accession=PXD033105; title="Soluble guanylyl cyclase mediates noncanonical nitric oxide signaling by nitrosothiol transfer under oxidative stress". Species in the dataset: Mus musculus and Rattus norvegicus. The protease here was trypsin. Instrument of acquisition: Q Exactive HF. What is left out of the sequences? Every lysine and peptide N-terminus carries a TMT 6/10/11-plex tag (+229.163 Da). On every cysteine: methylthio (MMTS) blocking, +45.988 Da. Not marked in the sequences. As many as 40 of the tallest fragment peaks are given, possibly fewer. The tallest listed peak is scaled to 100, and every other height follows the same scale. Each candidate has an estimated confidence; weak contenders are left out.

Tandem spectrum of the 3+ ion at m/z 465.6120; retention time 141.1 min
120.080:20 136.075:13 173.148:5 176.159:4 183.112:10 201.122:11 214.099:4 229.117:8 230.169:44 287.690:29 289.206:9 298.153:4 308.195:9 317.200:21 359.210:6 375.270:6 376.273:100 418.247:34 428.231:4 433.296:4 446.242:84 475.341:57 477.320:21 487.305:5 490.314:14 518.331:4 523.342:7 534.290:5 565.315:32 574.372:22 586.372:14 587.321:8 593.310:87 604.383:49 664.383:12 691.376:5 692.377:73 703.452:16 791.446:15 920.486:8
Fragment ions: 376.27 y(1) +K, 475.34 y(2) +V, 604.38 y(3) +E, 703.45 y(4) +V, 317.20 b(1) +S, 446.24 b(2) +E, 593.31 b(3) +F, 692.38 b(4) +V, 791.45 b(5) +V, 920.49 b(6) +E, 586.37 y(3)-H2O, 428.23 b(2)-H2O, 289.21 a(1), 418.25 a(2), 565.32 a(3), 664.38 a(4), 201.12 int(VE-CO), 229.12 int(VE), 120.08 immonium F, 230.17 tag ion
Top hit: SEFVVEVK, 0.99
Calculated mass: 1393.8223 Da; Intensity explained: 79%; Precursor neutral mass: 1393.814 Da; Order not fixed by the main ion series: none